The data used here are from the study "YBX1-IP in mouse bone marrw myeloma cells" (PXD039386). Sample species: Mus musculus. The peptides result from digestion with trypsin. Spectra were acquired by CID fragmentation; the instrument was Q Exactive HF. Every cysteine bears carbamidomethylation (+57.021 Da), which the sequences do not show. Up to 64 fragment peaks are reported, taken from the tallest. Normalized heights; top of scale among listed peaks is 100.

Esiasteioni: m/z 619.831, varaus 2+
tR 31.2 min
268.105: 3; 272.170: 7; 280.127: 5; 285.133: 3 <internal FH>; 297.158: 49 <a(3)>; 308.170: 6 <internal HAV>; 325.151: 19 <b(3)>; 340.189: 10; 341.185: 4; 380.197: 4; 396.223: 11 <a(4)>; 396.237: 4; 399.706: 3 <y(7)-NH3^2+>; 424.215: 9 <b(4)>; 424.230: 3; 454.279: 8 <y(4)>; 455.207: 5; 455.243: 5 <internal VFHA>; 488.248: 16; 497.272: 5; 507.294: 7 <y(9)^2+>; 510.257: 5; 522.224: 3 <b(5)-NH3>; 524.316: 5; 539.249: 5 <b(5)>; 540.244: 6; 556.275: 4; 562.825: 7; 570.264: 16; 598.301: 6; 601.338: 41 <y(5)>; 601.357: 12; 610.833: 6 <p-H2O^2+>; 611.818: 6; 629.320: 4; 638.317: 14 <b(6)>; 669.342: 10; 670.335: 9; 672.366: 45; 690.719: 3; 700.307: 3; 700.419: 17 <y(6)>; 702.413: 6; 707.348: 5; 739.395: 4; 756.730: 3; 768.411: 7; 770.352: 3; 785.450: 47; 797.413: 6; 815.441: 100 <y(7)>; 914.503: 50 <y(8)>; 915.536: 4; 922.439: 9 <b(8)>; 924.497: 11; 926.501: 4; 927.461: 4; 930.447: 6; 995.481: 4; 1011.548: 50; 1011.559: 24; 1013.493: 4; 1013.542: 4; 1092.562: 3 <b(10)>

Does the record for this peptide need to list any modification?
Yes, the peptide bears cyclisation to pyroglutamate on the N-terminus.

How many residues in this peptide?
The peptide has 11 residues.

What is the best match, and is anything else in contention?
[Gln->pyro-Glu]-QNVVDVFHAVK [0.99]

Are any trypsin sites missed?
Missed sites: 0.

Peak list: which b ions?
b3, b4, b5, b6, b8 and b10.

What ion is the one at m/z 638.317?
mz=638.317; ion=b(6); description=the first 6 residues (QNVVDV), charge 1+